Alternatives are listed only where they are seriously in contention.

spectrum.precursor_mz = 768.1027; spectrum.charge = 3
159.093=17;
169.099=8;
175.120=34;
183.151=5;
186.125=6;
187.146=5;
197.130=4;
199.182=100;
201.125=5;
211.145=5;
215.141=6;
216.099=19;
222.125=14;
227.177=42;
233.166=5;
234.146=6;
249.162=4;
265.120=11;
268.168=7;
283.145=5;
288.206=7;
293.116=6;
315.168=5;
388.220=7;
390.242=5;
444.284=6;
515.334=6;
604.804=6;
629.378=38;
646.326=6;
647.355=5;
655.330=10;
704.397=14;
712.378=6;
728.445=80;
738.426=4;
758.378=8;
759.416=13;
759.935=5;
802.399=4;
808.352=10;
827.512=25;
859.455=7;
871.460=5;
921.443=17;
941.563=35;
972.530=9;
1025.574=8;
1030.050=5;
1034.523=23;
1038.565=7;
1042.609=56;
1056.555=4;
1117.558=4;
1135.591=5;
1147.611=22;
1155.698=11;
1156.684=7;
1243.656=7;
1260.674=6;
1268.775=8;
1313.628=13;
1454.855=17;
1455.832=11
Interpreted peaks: y1 = 175.12, y2 = 288.21, y4 = 515.33, y5 = 629.38, y6 = 728.45, y7 = 827.51, y8 = 941.56, y9 = 1042.61, y10 = 1155.70, y11 = 1268.78, y13 = 1454.86, y18++ = 1038.57, b2 = 227.18, b3 = 390.24, b9 = 1034.52, b10 = 1147.61, y9-NH3 = 1025.57, y18-NH3++ = 1030.05, b11-NH3 = 1243.66, a2 = 199.18, KG internal = 186.13, IT-CO internal = 187.15, IT-H2O internal = 197.13, IT internal = 215.14, TN internal = 216.10, YT internal = 265.12, KGE internal = 315.17
What it could be:
1) LIYTDNKGELITNVVNNLIR | 0.99
Modifications: none
Order taken from the database: T4-K7, G8-E9, N17-L18

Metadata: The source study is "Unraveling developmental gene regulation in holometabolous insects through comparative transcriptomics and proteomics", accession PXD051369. Sample organism: Bombyx mori. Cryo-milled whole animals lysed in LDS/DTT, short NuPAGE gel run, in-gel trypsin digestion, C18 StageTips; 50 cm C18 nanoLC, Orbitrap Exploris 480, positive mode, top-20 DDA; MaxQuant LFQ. Experimental condition: material: whole animal; time: egg, freshly laid (white); stage: egg. Protein cleavage by trypsin. Data were collected with HCD fragmentation on Orbitrap Exploris 480.